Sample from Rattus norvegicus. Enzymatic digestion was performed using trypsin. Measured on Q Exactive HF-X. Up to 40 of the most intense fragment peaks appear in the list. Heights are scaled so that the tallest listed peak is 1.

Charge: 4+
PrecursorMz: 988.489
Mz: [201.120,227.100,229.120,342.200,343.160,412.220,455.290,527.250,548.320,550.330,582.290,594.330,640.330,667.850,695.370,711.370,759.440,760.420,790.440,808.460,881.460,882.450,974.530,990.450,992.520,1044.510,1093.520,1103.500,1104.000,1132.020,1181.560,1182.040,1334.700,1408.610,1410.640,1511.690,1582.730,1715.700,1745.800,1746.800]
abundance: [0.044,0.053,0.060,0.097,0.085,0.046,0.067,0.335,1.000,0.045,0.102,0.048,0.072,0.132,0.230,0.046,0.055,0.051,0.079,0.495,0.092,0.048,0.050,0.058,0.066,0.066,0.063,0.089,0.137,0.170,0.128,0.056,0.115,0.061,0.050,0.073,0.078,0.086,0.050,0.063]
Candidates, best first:
- TITHELLPSINDIAAVGPESFYATNDHYFADPYLR | 90%
Mods: none; Calculated mass: 3949.9163 Da; Intensity explained: 81%; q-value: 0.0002; From protein: Serum paraoxonase/arylesterase 1 (Pon1, P55159); Location: 158-192; Organism: Rattus norvegicus; Neutral mass: 3949.927 Da; Order not shown by the fragments: T1-E5, P8-D12, I13-V16, P18-E19, S20-F21, N25-D26, F29-D31, P32-R35
Labelled peaks:
548.32,y(4)
808.46,b(7)
527.25,int(PSIND)
695.37,b(6)
1132.02,y(19)^2
1104.00,y(18)^2 M+1
667.85,b(12)^2
1181.56,y(9)
1334.70,b(12)
582.29,b(5)
881.46,y(7)
1103.50,y(18)^2
343.16,int(IND)
790.44,b(7)-18
1582.73,y(13)
1511.69,y(12)
640.33,int(PSINDI)
1044.51,y(8)
1746.80,y(14) M+1
229.12,int(DI)
990.45,y(16)^2
974.53,b(9)-18
1745.80,y(14)
1410.64,y(11)
412.22,int(PSIN)